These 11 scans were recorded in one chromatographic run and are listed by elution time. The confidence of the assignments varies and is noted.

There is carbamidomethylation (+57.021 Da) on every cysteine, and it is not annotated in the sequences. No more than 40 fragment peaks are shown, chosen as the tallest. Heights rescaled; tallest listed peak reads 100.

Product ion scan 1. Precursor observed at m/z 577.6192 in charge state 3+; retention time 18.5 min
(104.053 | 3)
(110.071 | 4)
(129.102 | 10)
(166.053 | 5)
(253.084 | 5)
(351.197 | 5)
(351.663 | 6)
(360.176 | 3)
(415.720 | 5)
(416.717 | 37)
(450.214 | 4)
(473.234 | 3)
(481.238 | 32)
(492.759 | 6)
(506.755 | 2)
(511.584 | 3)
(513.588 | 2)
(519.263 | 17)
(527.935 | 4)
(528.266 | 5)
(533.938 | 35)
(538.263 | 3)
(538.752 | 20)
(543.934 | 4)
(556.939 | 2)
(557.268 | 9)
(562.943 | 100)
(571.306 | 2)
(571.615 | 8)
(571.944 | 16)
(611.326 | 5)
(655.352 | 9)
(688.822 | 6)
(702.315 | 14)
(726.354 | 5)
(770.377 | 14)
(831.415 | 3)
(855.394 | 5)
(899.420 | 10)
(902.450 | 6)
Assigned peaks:
| m/z | ion |
|---|---|
| 360.176 | y5^2 |
| 416.717 | y6^2 |
| 481.238 | y7^2 |
| 538.752 | y8^2 |
| 688.822 | y11^2 |
| 511.584 | y12^3 |
| 543.934 | y13^3 |
| 655.352 | b6 |
| 770.377 | b7 |
| 899.420 | b8 |
| 450.214 | b8^2 |
| 506.755 | b9^2 |
| 702.315 | y5-NH3 |
| 351.663 | y5-NH3^2 |
| 571.615 | precursor-H2O^3 |
| 571.944 | precursor-NH3^3 |
| 104.053 | immonium M |
Top hit: TPRGKDDEIPCRRM (confidence 90%)
Theoretical neutral mass: 1729.8352 Da
Precursor error: +0.3 ppm
Share of listed intensity explained: 44%
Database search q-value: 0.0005
Protein's organism: Homo sapiens
Precursor neutral mass: 1729.836 Da

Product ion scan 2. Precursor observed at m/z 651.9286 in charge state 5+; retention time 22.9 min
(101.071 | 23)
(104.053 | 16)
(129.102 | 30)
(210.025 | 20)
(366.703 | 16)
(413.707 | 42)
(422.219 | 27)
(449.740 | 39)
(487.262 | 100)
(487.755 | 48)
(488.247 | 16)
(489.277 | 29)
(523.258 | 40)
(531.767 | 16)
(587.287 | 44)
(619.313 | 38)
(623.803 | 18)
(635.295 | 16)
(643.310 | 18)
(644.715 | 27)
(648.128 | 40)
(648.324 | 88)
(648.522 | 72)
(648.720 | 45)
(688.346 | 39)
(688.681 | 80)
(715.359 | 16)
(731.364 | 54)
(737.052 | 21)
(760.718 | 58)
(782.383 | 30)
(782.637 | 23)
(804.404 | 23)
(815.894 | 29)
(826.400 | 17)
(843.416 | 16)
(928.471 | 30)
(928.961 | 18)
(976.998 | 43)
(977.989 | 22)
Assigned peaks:
| m/z | ion |
|---|---|
| 487.262 | y9^2 |
| 623.803 | y12^2 |
| 815.894 | y16^2 |
| 928.471 | y18^2 |
| 619.313 | y18^3 |
| 976.998 | y19^2 |
| 737.052 | y21^3 |
| 760.718 | y22^3 |
| 804.404 | y23^3 |
| 843.416 | b7 |
| 422.219 | b7^2 |
| 523.258 | b9^2 |
| 587.287 | b10^2 |
| 449.740 | y8-H2O^2 |
| 826.400 | b7-NH3 |
| 413.707 | b7-NH3^2 |
| 648.128 | precursor-NH3^5 |
| 101.071 | immonium Q |
| 104.053 | immonium M |
| 648.324 | precursor-NH3^5+i |
| 648.522 | precursor-NH3^5+2i |
| 648.720 | precursor-NH3^5+3i |
Top hit: KARTEEQMAQQPPKGQAQASN[Deamidated]GAERRSQGL with an M+2 precursor (confidence 90%)
Theoretical neutral mass: 3252.6018 Da
Share of listed intensity explained: 63%
Protein's organism: Homo sapiens
Precursor neutral mass: 3254.607 Da (M+2 peak)

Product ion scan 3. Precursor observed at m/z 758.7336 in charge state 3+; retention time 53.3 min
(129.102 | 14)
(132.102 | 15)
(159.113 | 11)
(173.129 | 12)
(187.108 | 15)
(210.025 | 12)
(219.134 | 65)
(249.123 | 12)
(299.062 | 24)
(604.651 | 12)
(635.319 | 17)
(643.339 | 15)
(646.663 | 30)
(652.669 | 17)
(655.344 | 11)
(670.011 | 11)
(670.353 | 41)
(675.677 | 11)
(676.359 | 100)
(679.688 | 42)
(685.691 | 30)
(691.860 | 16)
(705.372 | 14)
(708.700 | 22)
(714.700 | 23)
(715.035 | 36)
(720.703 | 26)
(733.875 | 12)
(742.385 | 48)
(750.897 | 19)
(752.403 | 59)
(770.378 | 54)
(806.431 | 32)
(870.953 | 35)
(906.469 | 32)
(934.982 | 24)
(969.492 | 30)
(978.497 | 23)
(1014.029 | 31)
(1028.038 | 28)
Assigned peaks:
| m/z | ion |
|---|---|
| 132.102 | y1 |
| 219.134 | y2 |
| 752.403 | y14^2 |
| 770.378 | b6 |
| 635.319 | b10^2 |
| 691.860 | b11^2 |
| 742.385 | b12^2 |
| 806.431 | b13^2 |
| 870.953 | b14^2 |
| 906.469 | b15^2 |
| 934.982 | b16^2 |
| 978.497 | b17^2 |
| 1028.038 | b18^2 |
| 733.875 | b12-NH3^2 |
| 969.492 | b17-H2O^2 |
| 159.113 | SV-CO internal |
| 187.108 | SV internal |
Top hit: RQEQIDNQTRITKEAGSVSL with an M+1 precursor (confidence 99%)
Theoretical neutral mass: 2272.1771 Da
Share of listed intensity explained: 48%
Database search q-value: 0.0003
Protein's organism: Homo sapiens
Precursor neutral mass: 2273.179 Da (M+1 peak)

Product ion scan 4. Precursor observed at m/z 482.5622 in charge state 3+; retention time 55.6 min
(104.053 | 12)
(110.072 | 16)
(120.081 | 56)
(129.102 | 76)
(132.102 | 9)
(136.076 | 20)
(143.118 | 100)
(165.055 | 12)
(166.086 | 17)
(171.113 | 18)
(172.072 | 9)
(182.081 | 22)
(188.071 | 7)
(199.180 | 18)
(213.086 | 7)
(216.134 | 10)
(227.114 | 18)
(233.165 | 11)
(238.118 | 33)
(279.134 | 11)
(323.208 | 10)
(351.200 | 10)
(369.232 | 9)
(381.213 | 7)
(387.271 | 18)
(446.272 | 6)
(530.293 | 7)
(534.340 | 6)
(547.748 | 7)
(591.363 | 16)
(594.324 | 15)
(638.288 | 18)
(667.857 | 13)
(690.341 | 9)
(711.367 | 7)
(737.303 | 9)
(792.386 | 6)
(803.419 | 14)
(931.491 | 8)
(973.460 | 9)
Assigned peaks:
| m/z | ion |
|---|---|
| 182.081 | y1 |
| 381.213 | y3 |
| 711.367 | y6 |
| 973.460 | y8 |
| 638.288 | y12^2 |
| 171.113 | b2 |
| 143.118 | a2 |
| 172.072 | GGG internal |
| 104.053 | immonium M |
| 120.081 | immonium F |
| 136.076 | immonium Y |
Top hit: GLGGGMDFDSKKAY (confidence 90%)
Theoretical neutral mass: 1444.6657 Da
Precursor error: -0.6 ppm
Share of listed intensity explained: 40%
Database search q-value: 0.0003
Protein's organism: Homo sapiens
Precursor neutral mass: 1444.665 Da

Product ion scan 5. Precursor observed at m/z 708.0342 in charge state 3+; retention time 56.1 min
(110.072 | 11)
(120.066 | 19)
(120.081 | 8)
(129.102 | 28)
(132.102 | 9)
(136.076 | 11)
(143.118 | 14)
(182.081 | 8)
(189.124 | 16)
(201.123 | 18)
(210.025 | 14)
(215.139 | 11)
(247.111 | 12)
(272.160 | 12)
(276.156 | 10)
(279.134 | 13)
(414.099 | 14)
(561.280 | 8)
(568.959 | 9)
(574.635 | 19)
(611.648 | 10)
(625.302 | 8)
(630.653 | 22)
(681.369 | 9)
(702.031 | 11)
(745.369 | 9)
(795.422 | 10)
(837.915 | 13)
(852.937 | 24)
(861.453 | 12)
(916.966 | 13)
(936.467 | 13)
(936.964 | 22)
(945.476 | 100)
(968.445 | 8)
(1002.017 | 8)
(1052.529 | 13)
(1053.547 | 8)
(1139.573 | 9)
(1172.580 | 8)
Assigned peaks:
| m/z | ion |
|---|---|
| 120.066 | y1 |
| 681.369 | b6 |
| 795.422 | b14^2 |
| 852.937 | b15^2 |
| 916.966 | b16^2 |
| 945.476 | b17^2 |
| 1002.017 | b18^2 |
| 215.139 | y2-H2O |
| 272.160 | y3-H2O |
| 936.467 | b17-H2O^2 |
| 936.964 | b17-NH3^2 |
| 702.031 | precursor-H2O^3 |
| 201.123 | TV internal |
| 110.072 | immonium H |
Top hit: SKHQTVQLPREGLDDQGLT (confidence 90%)
Theoretical neutral mass: 2121.0814 Da
Precursor error: -0.3 ppm
Share of listed intensity explained: 47%
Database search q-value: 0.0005
Protein's organism: Homo sapiens
Precursor neutral mass: 2121.081 Da

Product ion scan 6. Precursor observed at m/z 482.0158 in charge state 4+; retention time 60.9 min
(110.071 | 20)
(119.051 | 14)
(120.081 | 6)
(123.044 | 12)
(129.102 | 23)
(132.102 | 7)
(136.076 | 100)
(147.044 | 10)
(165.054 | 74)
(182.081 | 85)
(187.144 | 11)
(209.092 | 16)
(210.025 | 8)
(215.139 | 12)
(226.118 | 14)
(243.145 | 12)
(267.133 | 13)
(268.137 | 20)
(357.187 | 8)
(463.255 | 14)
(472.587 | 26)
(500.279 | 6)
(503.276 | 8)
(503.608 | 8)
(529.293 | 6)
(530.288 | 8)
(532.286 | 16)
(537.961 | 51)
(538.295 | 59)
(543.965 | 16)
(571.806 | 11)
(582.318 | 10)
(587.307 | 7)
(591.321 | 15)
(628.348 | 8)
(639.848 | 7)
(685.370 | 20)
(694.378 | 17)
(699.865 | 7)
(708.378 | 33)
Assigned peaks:
| m/z | ion |
|---|---|
| 182.081 | y1 |
| 243.145 | b2 |
| 357.187 | b3 |
| 591.321 | b11^2 |
| 639.848 | b12^2 |
| 708.378 | b13^2 |
| 472.587 | b13^3 |
| 543.965 | b15^3 |
| 628.348 | y5-H2O |
| 463.255 | y8-H2O^2 |
| 226.118 | b2-NH3 |
| 582.318 | b11-H2O^2 |
| 699.865 | b13-NH3^2 |
| 187.144 | IT-CO internal |
| 215.139 | IT internal |
| 532.286 | PLSPH internal |
| 110.071 | immonium H |
| 136.076 | immonium Y |
Top hit: NKNIGSNRPLSPHITIY with an M+1 precursor (confidence 90%)
Theoretical neutral mass: 1923.0326 Da
Share of listed intensity explained: 51%
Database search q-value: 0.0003
Protein's organism: Homo sapiens
Precursor neutral mass: 1924.034 Da (M+1 peak)

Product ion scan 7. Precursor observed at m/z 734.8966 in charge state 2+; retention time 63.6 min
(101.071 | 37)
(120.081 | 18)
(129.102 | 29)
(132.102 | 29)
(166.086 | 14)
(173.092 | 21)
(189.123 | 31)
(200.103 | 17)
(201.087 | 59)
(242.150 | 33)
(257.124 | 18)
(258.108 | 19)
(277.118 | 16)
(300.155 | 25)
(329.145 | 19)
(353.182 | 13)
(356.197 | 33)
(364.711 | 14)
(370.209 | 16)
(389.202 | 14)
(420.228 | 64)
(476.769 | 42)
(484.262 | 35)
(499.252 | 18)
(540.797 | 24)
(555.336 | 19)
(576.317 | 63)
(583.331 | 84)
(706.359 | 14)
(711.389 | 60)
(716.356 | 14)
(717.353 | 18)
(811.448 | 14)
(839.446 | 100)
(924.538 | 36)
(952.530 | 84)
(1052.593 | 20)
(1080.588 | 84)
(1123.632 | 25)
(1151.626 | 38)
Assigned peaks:
| m/z | ion |
|---|---|
| 132.102 | y1 |
| 189.123 | y2 |
| 389.202 | y4 |
| 484.262 | b5 |
| 583.331 | b6 |
| 711.389 | b7 |
| 356.197 | b7^2 |
| 839.446 | b8 |
| 420.228 | b8^2 |
| 952.530 | b9 |
| 476.769 | b9^2 |
| 1080.588 | b10 |
| 540.797 | b10^2 |
| 1151.626 | b11 |
| 576.317 | b11^2 |
| 300.155 | y3-H2O |
| 499.252 | y5-H2O |
| 555.336 | a6 |
| 811.448 | a8 |
| 924.538 | a9 |
| 1052.593 | a10 |
| 1123.632 | a11 |
| 173.092 | AE-CO internal |
| 200.103 | QA internal |
| 201.087 | AE internal |
| 242.150 | QL internal |
| 257.124 | QQ internal |
| 258.108 | AEG internal |
| 329.145 | QAE internal |
| 370.209 | QQL internal |
| 101.071 | immonium Q |
Top hit: RGQAAVQQLQAEGL (confidence 99%)
Theoretical neutral mass: 1467.7794 Da
Precursor error: -0.5 ppm
Share of listed intensity explained: 89%
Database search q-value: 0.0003
Precursor neutral mass: 1467.779 Da

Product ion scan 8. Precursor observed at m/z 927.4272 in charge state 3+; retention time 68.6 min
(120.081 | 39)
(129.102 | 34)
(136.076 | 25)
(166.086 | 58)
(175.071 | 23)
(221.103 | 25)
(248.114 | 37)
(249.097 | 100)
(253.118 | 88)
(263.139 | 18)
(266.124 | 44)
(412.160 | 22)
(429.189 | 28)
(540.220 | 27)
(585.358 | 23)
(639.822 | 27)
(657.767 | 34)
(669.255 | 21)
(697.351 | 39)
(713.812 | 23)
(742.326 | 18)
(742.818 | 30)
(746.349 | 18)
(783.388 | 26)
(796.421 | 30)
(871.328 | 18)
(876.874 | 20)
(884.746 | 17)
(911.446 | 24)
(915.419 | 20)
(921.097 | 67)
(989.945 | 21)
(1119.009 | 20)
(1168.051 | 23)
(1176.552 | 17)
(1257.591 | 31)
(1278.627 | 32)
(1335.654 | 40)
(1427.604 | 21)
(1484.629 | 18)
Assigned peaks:
| m/z | ion |
|---|---|
| 166.086 | y1 |
| 253.118 | y2 |
| 783.388 | y7 |
| 911.446 | y8 |
| 1278.627 | y12 |
| 639.822 | y12^2 |
| 1335.654 | y13 |
| 1257.591 | y23^2 |
| 266.124 | b2 |
| 429.189 | b3 |
| 248.114 | b2-H2O |
| 249.097 | b2-NH3 |
| 412.160 | b3-NH3 |
| 540.220 | b4-NH3 |
| 669.255 | b5-NH3 |
| 871.328 | b7-NH3 |
| 657.767 | b11-NH3^2 |
| 1427.604 | b12-NH3 |
| 713.812 | b12-H2O^2 |
| 1484.629 | b13-NH3 |
| 742.326 | b13-H2O^2 |
| 742.818 | b13-NH3^2 |
| 876.874 | b16-NH3^2 |
| 989.945 | b18-H2O^2 |
| 1119.009 | b20-NH3^2 |
| 1168.051 | b21-H2O^2 |
| 921.097 | precursor-H2O^3 |
| 175.071 | SS internal |
| 120.081 | immonium F |
| 136.076 | immonium Y |
Top hit: QHYQESDKGEELGPGNVQKEVSSSF with an M+1 precursor (confidence 55%); or QHYQ[Deamidated]ESDKGEELGPGNVQKEVSSSF (confidence 35%)
Protein's organism: Homo sapiens
Precursor neutral mass: 2779.260 Da (M+1 peak)

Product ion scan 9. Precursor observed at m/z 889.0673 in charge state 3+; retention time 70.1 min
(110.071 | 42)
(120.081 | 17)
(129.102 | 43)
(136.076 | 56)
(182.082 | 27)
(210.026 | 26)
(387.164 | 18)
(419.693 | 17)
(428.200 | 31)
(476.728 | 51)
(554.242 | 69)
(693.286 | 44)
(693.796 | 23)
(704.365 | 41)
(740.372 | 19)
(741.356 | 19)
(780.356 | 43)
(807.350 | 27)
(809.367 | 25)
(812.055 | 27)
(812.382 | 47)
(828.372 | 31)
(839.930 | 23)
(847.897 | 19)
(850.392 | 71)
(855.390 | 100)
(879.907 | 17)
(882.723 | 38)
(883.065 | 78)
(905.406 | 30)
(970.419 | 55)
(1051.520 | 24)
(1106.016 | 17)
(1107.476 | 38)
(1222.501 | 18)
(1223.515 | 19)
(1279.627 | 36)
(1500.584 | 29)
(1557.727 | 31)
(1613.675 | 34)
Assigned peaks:
| m/z | ion |
|---|---|
| 182.082 | y1 |
| 970.419 | y9 |
| 1107.476 | y10 |
| 554.242 | y10^2 |
| 1222.501 | y11 |
| 693.286 | y12^2 |
| 1500.584 | y13 |
| 1613.675 | y14 |
| 807.350 | y14^2 |
| 905.406 | y16^2 |
| 812.055 | y22^3 |
| 850.392 | y23^3 |
| 387.164 | b3 |
| 741.356 | b7 |
| 855.390 | b8 |
| 428.200 | b8^2 |
| 476.728 | b9^2 |
| 1051.520 | b10 |
| 1279.627 | b12 |
| 1557.727 | b14 |
| 847.897 | b15^2 |
| 419.693 | b8-NH3^2 |
| 882.723 | precursor-H2O^3 |
| 883.065 | precursor-NH3^3 |
| 110.071 | immonium H |
| 136.076 | immonium Y |
| 1223.515 | y11+i |
Top hit: DDRGPSLNPVLDYDHGSRSQESGY with an M+1 precursor (confidence 90%)
Theoretical neutral mass: 2663.1848 Da
Share of listed intensity explained: 74%
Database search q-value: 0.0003
Protein's organism: Homo sapiens
Precursor neutral mass: 2664.180 Da (M+1 peak)

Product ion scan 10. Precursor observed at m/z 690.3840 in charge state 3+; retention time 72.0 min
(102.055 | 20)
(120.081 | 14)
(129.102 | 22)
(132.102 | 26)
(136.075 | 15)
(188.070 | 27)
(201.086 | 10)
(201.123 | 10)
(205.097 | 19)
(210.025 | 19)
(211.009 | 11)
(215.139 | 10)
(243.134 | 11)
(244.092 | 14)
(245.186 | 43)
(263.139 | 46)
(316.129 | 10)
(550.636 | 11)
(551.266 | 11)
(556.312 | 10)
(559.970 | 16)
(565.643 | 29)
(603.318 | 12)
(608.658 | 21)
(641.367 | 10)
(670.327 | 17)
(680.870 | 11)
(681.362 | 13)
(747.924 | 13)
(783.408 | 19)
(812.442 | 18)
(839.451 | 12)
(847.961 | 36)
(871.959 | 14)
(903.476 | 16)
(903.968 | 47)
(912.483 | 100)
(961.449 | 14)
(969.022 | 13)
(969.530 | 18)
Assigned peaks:
| m/z | ion |
|---|---|
| 132.102 | y1 |
| 245.186 | y2 |
| 670.327 | b6 |
| 783.408 | b7 |
| 641.367 | b11^2 |
| 747.924 | b13^2 |
| 812.442 | b14^2 |
| 847.961 | b15^2 |
| 912.483 | b16^2 |
| 969.022 | b17^2 |
| 839.451 | b15-NH3^2 |
| 903.476 | b16-H2O^2 |
| 903.968 | b16-NH3^2 |
| 102.055 | a1 |
| 201.086 | EA internal |
| 215.139 | LE-CO internal |
| 243.134 | LE internal |
| 244.092 | NE internal |
| 969.530 | b17^2+i |
Top hit: ERQAGQIKKLEVNEAELL with an M+1 precursor (confidence 90%)
Theoretical neutral mass: 2067.1324 Da
Share of listed intensity explained: 56%
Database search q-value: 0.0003
Protein's organism: Homo sapiens
Precursor neutral mass: 2068.130 Da (M+1 peak)

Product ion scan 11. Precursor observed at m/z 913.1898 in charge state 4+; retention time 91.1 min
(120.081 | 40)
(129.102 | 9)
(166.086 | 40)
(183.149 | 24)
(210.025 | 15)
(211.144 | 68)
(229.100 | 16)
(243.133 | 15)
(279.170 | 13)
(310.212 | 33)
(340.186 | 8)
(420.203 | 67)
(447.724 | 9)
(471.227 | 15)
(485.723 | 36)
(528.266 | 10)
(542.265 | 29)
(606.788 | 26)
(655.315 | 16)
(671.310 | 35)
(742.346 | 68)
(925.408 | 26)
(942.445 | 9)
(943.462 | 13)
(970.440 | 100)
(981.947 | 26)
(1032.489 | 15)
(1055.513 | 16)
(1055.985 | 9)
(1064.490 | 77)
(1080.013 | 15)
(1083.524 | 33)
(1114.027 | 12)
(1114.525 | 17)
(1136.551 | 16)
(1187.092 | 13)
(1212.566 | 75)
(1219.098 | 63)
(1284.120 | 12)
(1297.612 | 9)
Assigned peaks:
| m/z | ion |
|---|---|
| 166.086 | y1 |
| 279.170 | y2 |
| 1055.513 | y9 |
| 1064.490 | y19^2 |
| 1114.027 | y20^2 |
| 1219.098 | y22^2 |
| 671.310 | b6 |
| 742.346 | b7 |
| 420.203 | b8^2 |
| 970.440 | b9 |
| 485.723 | b9^2 |
| 1083.524 | b10 |
| 542.265 | b10^2 |
| 1212.566 | b11 |
| 606.788 | b11^2 |
| 655.315 | b12^2 |
| 1297.612 | b24^2 |
| 942.445 | y17-H2O^2 |
| 1032.489 | y19-CH4SO^2 |
| 1055.985 | y19-NH3^2 |
| 1187.092 | y22-CH4SO^2 |
| 183.149 | PL-CO internal |
| 211.144 | PL internal |
| 229.100 | PM internal |
| 243.133 | IE internal |
| 310.212 | PLV internal |
| 340.186 | IEP internal |
| 471.227 | PMIE internal |
| 120.081 | immonium F |
| 1114.525 | y20^2+i |
Top hit: AARQEDAPMIEPLVPEETKQSSGEKLM[Oxidation]DGSEIF with an M+1 precursor (confidence 90%)
Theoretical neutral mass: 3647.7335 Da
Share of listed intensity explained: 87%
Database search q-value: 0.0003
Protein's organism: Homo sapiens
Precursor neutral mass: 3648.730 Da (M+1 peak)

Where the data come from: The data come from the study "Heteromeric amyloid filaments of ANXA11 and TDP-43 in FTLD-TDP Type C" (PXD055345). Sampled organism(s): Homo sapiens. Sarkosyl-insoluble filaments were extracted from cortex of individuals with FTLD-TDP Type C and analysed by chymotryptic peptide mass spectrometry. The aim was to identify the proteins that make up the filaments, including ANXA11 together with TDP-43. Runs are STAGE-tip peptide fractions from two individuals. Conditions of this sample: material: prefrontal cortex, sarkosyl-insoluble filament extract; clinical group: FTLD-TDP type C; extract: sarkosyl-insoluble, chymotrypsin digest; fraction: 2. The sample was digested using chymotrypsin. Tandem mass spectra were obtained on Q Exactive Plus by means of HCD fragmentation.